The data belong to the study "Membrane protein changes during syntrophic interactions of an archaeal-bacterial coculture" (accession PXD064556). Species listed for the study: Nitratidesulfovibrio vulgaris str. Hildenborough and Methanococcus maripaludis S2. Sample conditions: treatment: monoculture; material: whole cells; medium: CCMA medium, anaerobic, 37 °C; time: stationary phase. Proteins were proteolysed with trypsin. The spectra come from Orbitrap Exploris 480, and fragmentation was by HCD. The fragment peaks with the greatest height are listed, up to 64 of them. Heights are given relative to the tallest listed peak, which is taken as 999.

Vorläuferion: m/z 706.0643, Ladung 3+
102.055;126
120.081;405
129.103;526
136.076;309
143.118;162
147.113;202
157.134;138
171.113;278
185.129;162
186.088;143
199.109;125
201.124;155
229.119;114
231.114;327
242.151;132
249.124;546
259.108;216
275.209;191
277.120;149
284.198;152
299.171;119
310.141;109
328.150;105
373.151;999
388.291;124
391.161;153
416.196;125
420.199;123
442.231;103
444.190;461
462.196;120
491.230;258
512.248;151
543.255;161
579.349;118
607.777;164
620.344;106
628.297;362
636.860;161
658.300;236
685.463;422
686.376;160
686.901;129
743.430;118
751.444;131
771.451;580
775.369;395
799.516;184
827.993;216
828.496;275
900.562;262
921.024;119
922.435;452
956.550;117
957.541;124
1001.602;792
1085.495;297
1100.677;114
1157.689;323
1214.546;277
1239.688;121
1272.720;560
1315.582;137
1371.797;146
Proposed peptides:
1) EFNALGLVDGVTTNPSLIKK (high, 99%)
Formula: C95H158N24O30 | Calculated mass: 2115.1576 Da | Precursor mass error: +6.4 ppm | Intensity explained: 64% | Cleavages seen: 15 of 19 | Source protein: Probable transaldolase (tal, Q6LXP1) | Organism: Methanococcus maripaludis | Stretches of unproven order: E1-F2, G6-L7, P15-L17
Assigned peaks:
mz,ion
102.055,a1
120.081,immonium F
129.103,y1-H2O
143.118,int. LG-CO
147.113,y1
157.134,int. AL-CO
171.113,int. LG
185.129,int. AL
186.088,int. NA
201.124,int. VT
242.151,int. ALG
249.124,a2
259.108,b2-H2O
275.209,y2
277.120,b2
284.198,int. LGL
299.171,int. NAL
373.151,b3-H2O
388.291,y3
391.161,b3
444.190,b4-H2O
462.196,b4
579.349,y11 2+
636.860,y12 2+
685.463,y6
771.451,y15 2+
799.516,y7
827.993,y16 2+
828.496,y16 2+ isotope
900.562,y8
1001.602,y9
1100.677,y10
1157.689,y11
1272.720,y12
1371.797,y13